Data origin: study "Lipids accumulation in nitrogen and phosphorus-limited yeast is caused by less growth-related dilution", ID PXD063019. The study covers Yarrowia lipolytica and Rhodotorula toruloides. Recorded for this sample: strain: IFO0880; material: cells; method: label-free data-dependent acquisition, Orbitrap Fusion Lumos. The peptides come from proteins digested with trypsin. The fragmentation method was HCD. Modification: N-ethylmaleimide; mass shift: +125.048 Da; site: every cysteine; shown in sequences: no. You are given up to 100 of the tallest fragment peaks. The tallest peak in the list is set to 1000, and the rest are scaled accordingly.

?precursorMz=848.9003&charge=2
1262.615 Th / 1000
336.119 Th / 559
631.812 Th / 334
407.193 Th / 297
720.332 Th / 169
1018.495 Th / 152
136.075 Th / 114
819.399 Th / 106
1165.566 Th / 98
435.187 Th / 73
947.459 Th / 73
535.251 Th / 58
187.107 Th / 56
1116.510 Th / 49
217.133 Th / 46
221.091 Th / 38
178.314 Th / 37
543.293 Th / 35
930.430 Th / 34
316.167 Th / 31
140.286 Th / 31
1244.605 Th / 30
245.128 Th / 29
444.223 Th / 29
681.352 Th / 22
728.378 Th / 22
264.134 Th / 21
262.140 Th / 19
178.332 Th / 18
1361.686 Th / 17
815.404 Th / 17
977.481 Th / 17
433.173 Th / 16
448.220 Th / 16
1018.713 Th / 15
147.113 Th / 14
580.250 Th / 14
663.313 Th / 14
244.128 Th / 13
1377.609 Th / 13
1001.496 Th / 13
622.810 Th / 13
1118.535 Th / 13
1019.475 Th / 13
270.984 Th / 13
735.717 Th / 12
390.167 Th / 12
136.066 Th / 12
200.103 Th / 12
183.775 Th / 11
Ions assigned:
* 147.113 = y1 +K
* 262.140 = y2 +D
* 448.220 = y3 +W
* 535.251 = y4 +S
* 663.313 = y5 +Q
* 720.332 = y6 +G
* 819.399 = y7 +V
* 947.459 = y8 +Q
* 1018.495 = y9 +A
* 1165.566 = y10 +F
* 1262.615 = y11 +P
* 631.812 = y11 2+
* 1361.686 = y12 +V
* 681.352 = y12 2+
* 221.091 = b2 +YG
* 336.119 = b3 +D
* 435.187 = b4 +V
* 977.481 = b9
* 244.128 = y2-H2O
* 930.430 = y8-NH3
* 1244.605 = y11-H2O
* 622.810 = y11-H2O 2+
* 407.193 = a4
* 200.103 = AQ internal
* 217.133 = PF-CO internal
* 245.128 = PF internal
* 316.167 = PFA internal
* 444.223 = PFAQ internal
* 543.293 = PFAQV internal
* 136.075 = imm. Y
Best candidate: YGDVPFAQVGQSWDK
Estimated confidence: very high
Close rivals: none close
Mods: none | Elemental formula: C78H109N19O24 | Neutral mass: 1695.786 Da